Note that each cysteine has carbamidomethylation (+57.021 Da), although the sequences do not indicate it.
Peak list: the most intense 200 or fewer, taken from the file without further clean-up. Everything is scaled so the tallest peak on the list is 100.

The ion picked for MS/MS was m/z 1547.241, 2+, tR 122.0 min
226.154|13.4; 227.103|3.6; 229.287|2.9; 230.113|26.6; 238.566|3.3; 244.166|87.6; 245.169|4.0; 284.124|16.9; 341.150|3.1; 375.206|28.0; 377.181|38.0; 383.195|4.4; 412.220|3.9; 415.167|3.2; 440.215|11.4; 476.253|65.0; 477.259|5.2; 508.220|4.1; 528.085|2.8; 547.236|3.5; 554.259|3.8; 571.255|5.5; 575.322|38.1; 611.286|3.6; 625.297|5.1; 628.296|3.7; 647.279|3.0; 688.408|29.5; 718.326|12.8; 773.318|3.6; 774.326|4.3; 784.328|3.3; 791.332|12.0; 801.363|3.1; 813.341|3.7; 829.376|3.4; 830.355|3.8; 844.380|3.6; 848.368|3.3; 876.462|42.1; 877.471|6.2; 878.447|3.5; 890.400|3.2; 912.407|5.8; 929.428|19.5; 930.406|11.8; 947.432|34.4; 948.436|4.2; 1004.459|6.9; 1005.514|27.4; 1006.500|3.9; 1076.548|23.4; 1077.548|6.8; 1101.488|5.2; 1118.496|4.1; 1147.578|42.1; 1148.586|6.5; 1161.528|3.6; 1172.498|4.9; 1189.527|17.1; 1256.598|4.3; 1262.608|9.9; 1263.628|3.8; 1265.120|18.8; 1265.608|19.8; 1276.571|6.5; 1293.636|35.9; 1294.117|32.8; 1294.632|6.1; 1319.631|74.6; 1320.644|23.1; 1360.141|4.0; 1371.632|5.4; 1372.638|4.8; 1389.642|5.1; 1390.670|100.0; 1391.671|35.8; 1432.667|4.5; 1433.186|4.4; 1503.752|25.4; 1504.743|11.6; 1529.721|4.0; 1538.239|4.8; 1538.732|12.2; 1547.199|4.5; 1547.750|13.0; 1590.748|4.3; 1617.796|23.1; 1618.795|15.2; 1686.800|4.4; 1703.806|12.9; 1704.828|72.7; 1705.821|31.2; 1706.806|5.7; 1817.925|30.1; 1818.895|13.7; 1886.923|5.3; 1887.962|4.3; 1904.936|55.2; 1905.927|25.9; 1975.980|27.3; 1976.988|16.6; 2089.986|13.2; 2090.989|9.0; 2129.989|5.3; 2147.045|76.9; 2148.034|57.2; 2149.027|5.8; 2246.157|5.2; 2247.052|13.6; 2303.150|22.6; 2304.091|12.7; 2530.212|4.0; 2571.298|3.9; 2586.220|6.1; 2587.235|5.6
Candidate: TQFMGPEGVGNASLSNIAGDAAEGMLVTMPK - 0.99
Chemical formula: C131H213N35O45S3 | Bond coverage: 26 of 30 | Source protein: Leucine-specific-binding protein (livK, P04816) | Neutral mass: 3092.467 Da | Order not fixed by the main ion series: T1-Q2, P6-E7, G24-M25, P30-K31
Fragment assignments: 1390.670 y14; 244.166 y2; 2147.045 y22; 1319.631 y13; 1704.828 y17; 476.253 y4; 2148.034 y22 13C; 1904.936 y19; 1147.578 y11; 876.462 y8; 575.322 y5; 377.181 b3; 1293.636 y27^2; 1391.671 y14 13C; 947.432 b9; 1705.821 y17 13C; 1817.925 y18; 688.408 y6; 375.206 y3; 1005.514 y9; 1975.980 y20; 230.113 b2; 1905.927 y19 13C; 1503.752 y15; 1076.548 y10; 1320.644 y13 13C; 1617.796 y16; 2303.150 y24; 929.428 b9-H2O; 1265.120 y26^2; 1189.527 b12; 284.124 internal GPE; 1976.988 y20 13C; 1618.795 y16 13C; 226.154 y2-H2O; 2089.986 y21; 1703.806 b17; 1538.732 p-NH3^2; 791.332 b7; 930.406 b9-NH3; 1504.743 y15 13C; 440.215 internal PEGVG; 1262.608 y12; 2090.989 y21 13C; 1004.459 b10; 1077.548 y10 13C; 1276.571 b13; 1148.586 y11 13C; 877.471 y8 13C; 2586.220 y27; 2149.027 y22 13C2; 2587.235 y27 13C; 1371.632 b14-H2O; 1886.923 y19-H2O; 2129.989 y22-NH3; 477.259 y4 13C; 1389.642 b14; 1172.498 b12-NH3; 1372.638 b14-H2O 13C; 1538.239 p-H2O^2; 1432.667 y29^2; 383.195 internal PEGV; 1686.800 b17-NH3; 774.326 b7-NH3; 1256.598 y26-NH3^2; 1590.748 b16; 948.436 b9 13C; 508.220 b4; 1118.496 b11; 245.169 y2 13C; 830.355 b8-H2O; 554.259 internal PEGVGN; 1161.528 a12; 227.103 internal PE; 773.318 b7-H2O; 547.236 b5-H2O; 848.368 b8; 415.167 internal MGPE

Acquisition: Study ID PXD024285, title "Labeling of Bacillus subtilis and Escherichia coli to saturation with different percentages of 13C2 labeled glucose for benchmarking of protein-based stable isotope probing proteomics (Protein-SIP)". Organisms in this study: Escherichia coli and Bacillus subtilis subsp. subtilis 6051-HGW. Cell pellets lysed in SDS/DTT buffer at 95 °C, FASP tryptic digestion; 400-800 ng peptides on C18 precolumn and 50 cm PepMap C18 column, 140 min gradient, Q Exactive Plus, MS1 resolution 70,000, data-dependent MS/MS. Experimental condition: strain: K12; material: cells; medium: M9 minimal medium with glucose; treatment: glucose-2-13C labeling; dose: 0% 13C2 glucose (natural abundance). The enzyme used for digestion was trypsin. Mass spectrometer Q Exactive Plus, fragmentation HCD.